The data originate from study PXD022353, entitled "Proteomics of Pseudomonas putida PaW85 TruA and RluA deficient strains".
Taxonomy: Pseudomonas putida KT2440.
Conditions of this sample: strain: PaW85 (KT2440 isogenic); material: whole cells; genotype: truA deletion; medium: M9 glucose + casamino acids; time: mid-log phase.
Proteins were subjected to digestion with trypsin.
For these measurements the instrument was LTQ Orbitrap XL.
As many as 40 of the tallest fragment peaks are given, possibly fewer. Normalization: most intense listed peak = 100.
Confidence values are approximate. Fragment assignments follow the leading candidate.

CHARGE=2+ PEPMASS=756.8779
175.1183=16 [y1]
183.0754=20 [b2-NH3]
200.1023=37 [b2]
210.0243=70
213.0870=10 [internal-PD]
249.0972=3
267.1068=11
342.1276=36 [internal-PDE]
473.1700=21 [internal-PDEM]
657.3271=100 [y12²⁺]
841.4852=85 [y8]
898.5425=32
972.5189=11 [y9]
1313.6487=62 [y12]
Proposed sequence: AQPDEMPELAAGKR - 90%
Modifications: none; Molecular formula: C63H105N19O22S; Theoretical neutral mass: 1511.7402 Da; Share of listed intensity explained: 77%; Residues whose order the peaks leave open: A1-Q2, P3-E5, P7-K13